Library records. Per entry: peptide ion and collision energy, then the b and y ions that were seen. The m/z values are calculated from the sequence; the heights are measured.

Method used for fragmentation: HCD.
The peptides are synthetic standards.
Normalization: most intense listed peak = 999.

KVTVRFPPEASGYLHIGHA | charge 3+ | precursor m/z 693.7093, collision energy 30
227.114 271 <y2>;
228.171 146 <b2>;
284.135 314 <y3>;
397.219 276 <y4>;
477.743 178 <y9(2+)>;
513.262 129 <y10(2+)>;
527.806 111 <b9(2+)>;
534.278 270 <y5>;
563.324 102 <b10(2+)>;
635.351 139 <b12(2+)>;
647.362 150 <y6>;
674.836 159 <y13(2+)>;
773.425 157 <b14(2+)>;
841.954 176 <b15(2+)>;
867.447 183 <y8>;
926.479 999 <y17(2+)>;
954.479 201 <y9>;
976.013 471 <y18(2+)>;
1025.516 183 <y10>

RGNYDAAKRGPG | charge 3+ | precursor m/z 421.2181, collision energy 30
173.092 69 <y2>;
214.130 21 <b2>;
230.114 44 <y3>;
257.658 111 <y5(2+)>;
293.177 361 <y6(2+)>;
303.635 105 <b5(2+)>;
328.173 535 <b3>;
328.696 891 <y7(2+)>;
339.154 12 <b6(2+)>;
386.209 273 <y8(2+)>;
386.215 273 <y4>;
467.741 21 <y9(2+)>;
491.236 434 <b4>;
514.310 559 <y5>;
516.770 35 <b9(2+)>;
524.762 7 <y10(2+)>;
545.281 36 <b10(2+)>;
553.273 43 <y11(2+)>;
585.347 539 <y6>;
606.263 999 <b5>;
656.384 340 <y7>;
677.300 229 <b6>;
748.337 55 <b7>;
771.411 105 <y8>;
934.474 9 <y9>

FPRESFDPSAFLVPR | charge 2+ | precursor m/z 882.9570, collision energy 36
175.119 67 <y1>;
245.128 17 <b2>;
272.172 173 <y2>;
371.240 29 <y3>;
401.230 46 <b3>;
440.203 6 <b7(2+)>;
484.324 21 <y4>;
530.272 15 <b4>;
532.246 19 <b9(2+)>;
567.764 46 <b10(2+)>;
617.304 12 <b5>;
631.393 16 <y5>;
641.299 20 <b11(2+)>;
702.430 14 <y6>;
760.896 34 <y13(2+)>;
764.373 20 <b6>;
789.462 12 <y7>;
809.423 26 <y14(2+)>;
879.400 759 <b7>;
886.515 999 <y8>;
1001.541 33 <y9>;
1063.484 6 <b9>;
1134.521 69 <b10>;
1148.610 18 <y10>;
1235.642 48 <y11>;
1281.590 46 <b11>;
1364.684 37 <y12>;
1394.674 30 <b12>;
1493.742 15 <b13>